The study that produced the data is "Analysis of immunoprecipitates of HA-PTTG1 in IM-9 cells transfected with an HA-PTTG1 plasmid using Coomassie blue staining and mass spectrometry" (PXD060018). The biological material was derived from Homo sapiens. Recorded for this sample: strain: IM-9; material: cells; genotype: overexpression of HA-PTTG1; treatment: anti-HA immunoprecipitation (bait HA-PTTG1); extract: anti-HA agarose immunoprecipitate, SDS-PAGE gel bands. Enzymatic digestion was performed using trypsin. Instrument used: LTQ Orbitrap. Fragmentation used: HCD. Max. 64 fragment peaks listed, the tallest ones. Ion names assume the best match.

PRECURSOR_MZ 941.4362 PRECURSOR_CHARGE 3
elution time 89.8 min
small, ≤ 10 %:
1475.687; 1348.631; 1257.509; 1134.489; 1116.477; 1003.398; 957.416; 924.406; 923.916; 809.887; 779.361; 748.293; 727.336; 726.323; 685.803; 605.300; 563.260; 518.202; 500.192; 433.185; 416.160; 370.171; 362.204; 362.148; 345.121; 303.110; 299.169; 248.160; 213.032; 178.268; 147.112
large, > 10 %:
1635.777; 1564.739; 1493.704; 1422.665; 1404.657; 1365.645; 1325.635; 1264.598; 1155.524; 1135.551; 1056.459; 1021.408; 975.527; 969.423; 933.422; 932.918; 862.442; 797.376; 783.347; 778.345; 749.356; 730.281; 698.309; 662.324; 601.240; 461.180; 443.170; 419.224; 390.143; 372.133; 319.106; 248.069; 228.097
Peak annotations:
147.112  y1
563.260  y5
726.323  y6
783.347  y7
969.423  y8
1056.459  y9
1155.524  y10
1325.635  y12
698.309  b8
797.376  b9
957.416  b10
779.361  b9-H2O
Candidate peptides:
- QGDSGGPVVC[Carbamidomethyl]NGQLQGIVSWGYGC[Carbamidomethyl]AQK [probable, 90%]
Elemental formula: C119H184N36O40S2 | Calculated monoisotopic mass: 2821.2912 Da | Precursor mass error: -1.6 ppm | Matched intensity: 15% | Bond coverage: 11 of 26 | Peptide ends: one end was not made by the enzyme | Stretches of unproven order: Q1-V8, N11-Q15, G16-I17, G23-Q26